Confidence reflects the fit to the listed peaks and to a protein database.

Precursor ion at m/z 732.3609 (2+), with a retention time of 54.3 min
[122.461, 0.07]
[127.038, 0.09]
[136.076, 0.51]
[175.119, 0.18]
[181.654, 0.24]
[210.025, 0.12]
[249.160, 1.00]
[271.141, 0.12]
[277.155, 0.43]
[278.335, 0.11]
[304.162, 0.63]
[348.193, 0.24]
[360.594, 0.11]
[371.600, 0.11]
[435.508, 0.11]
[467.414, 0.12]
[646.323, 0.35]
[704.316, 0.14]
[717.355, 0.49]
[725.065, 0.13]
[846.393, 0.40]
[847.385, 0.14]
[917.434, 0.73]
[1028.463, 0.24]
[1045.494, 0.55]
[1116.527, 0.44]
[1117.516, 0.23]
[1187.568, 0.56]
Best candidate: YLAAQAEAGGIDER
Certainty: 99%
Alternatives: none found
Backbone bonds with an ion: 9 of 13
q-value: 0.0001
Protein match: XshC-Cox1 family protein (Rv0376c, O53711)
Position in protein: 250-263
Taxon: Mycobacterium tuberculosis
Neutral mass: 1462.707 Da
Order taken from the database: Y1-L2, G9-D12
Matched peaks: Imm-Y (136.08) | y1 (175.12) | a2 (249.16) | int. AAQ (271.14) | b2 (277.16) | y2 (304.16) | b3 (348.19) | y6 (646.32) | y7 (717.36) | y8 (846.39) | y9 (917.43) | y10-NH3 (1028.46) | y10 (1045.49) | y11 (1116.53) | y12 (1187.57)

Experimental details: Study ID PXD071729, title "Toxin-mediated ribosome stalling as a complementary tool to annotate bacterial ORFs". The sample originates from Mycobacterium tuberculosis H37Rv. Protease used: trypsin. For these measurements the instrument was Orbitrap Eclipse.